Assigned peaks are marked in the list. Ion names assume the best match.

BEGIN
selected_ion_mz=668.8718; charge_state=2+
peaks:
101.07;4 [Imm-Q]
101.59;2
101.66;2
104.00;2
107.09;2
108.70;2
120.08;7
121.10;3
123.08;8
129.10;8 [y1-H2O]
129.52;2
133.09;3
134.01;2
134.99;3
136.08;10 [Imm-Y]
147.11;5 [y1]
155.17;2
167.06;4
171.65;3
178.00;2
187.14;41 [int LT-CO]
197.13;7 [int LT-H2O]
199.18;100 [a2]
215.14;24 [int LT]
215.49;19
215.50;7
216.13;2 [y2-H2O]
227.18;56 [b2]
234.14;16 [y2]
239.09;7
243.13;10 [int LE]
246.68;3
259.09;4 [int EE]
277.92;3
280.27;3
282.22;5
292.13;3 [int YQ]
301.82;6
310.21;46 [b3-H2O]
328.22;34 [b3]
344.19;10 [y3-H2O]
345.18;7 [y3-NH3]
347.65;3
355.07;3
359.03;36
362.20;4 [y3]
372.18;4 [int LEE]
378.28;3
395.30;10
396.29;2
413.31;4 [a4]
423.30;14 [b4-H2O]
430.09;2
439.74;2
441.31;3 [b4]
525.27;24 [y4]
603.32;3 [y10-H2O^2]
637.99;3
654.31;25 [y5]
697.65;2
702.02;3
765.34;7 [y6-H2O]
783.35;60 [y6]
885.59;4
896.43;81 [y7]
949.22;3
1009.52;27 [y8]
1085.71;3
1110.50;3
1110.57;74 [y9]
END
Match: LLTLLEEYQSK
Confidence: 0.99
Also possible: n/a
Modifications: none
Chemical formula: C61H101N13O20
Precursor mass error: +0.3 ppm
Protein: Thylakoid-associated protein slr0729 (slr0729, P72673)
Position in protein: 89-99

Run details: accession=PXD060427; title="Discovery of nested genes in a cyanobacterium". The analysed material came from Synechocystis sp. PCC 6803. Recorded for this sample: strain: PCC 6803 wild type; material: cells; genotype: wild type carrying rhamnose-inducible FLAG-tagged protein plasmid; medium: CD medium, high-density cultivation; time: 24 h after rhamnose induction; extract: anti-FLAG co-immunoprecipitation eluate. For digestion, trypsin was used. Measured on Q Exactive HF. These are deconvoluted peaks, so an ion of higher charge, the precursor included, can appear at its 1+ m/z.